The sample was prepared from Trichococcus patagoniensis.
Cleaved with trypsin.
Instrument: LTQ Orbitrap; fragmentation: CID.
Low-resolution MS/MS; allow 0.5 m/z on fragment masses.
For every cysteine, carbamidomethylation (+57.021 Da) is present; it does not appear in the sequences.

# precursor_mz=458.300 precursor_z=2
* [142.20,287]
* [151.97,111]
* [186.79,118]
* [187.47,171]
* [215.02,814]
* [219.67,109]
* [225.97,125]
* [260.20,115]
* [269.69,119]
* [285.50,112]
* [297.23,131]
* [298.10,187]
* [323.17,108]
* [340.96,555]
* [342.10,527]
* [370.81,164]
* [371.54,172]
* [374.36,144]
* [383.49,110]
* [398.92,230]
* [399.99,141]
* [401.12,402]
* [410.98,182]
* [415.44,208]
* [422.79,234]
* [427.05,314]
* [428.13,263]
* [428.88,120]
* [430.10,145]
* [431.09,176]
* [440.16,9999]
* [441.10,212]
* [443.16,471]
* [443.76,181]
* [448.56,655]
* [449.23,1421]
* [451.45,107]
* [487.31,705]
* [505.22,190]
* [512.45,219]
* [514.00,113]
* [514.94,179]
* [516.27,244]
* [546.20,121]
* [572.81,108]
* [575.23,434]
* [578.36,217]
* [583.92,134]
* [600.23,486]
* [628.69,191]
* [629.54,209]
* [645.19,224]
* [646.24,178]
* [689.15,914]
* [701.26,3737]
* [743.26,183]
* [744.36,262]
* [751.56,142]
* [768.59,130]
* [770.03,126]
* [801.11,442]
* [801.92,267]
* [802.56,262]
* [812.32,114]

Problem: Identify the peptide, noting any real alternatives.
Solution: ITTLLNIK 99%

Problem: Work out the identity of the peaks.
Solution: {"y(4)": 487.31, "y(5)": 600.23, "y(6)": 701.26, "y(7)": 802.56, "b(2)": 215.02, "p-H2O++": 449.23}

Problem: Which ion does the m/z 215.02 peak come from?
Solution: m/z 215.02 is assigned as b(2), that is, the first 2 residues (IT), charge 1+.